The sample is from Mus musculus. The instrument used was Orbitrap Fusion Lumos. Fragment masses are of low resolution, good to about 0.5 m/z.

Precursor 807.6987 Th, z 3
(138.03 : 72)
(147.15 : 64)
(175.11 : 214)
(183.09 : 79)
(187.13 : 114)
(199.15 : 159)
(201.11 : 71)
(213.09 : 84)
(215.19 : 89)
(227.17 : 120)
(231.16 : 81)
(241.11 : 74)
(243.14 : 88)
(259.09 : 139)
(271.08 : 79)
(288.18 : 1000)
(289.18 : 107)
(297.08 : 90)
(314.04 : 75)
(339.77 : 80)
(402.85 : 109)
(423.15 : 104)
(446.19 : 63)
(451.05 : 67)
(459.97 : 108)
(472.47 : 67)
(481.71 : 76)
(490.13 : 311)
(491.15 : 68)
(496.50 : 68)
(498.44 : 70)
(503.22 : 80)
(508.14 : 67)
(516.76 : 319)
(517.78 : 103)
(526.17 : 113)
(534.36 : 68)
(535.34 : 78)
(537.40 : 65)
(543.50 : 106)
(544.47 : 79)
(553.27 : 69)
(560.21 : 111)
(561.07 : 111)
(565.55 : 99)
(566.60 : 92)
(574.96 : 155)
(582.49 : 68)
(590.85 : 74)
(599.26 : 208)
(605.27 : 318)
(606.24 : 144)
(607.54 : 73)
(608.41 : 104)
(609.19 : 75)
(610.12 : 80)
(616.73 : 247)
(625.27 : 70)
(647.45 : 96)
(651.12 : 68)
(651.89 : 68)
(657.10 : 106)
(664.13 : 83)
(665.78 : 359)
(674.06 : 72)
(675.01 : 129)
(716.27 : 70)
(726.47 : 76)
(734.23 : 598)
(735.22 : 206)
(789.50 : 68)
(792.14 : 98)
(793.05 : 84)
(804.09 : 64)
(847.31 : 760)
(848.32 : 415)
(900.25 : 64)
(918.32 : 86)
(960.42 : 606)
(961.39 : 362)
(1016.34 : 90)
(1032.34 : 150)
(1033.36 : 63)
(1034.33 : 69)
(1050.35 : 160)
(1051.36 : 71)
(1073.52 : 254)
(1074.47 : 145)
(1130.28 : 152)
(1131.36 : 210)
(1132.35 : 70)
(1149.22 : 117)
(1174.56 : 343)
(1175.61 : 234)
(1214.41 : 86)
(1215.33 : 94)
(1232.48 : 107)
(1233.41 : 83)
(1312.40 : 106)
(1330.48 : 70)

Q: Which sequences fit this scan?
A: EEIS[Phospho]DHENNVTILLEDSDLR
How sure: confident, 99%

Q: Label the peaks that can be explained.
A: 175.11 is y1, 241.11 is b2-H2O, 259.09 is b2, 271.08 is y2-NH3, 288.18 is y2, 490.13 is y4, 491.15 is y4+i, 537.40 is y9(2+), 605.27 is y5, 606.24 is y5+i, 665.78 is b11-H2O(2+), 675.01 is b11(2+), 716.27 is y6-H2O, 734.23 is y6, 735.22 is y6+i, 847.31 is y7, 848.32 is y7+i, 960.42 is y8, 961.39 is y8+i, 1016.34 is b8-H2O or y17-H2O(2+), 1034.33 is b8, 1050.35 is b9-H3PO4, 1051.36 is b9-H3PO4+i, 1073.52 is y9, 1074.47 is y9+i, 1130.28 is b9-H2O, 1131.36 is b9-NH3, 1132.35 is b9-NH3+i, 1174.56 is y10, 1175.61 is y10+i, 1330.48 is b11-H2O

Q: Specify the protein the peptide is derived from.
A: Transcriptional regulator ATRX (Atrx, Q61687), residues 623 to 642.

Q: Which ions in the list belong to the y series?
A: y1, y2, y4, y5, y6, y7, y8, y9 and y10.

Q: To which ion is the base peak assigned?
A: Ion y2 is the peak at m/z 288.18: the last 2 residues (LR), charge 1+.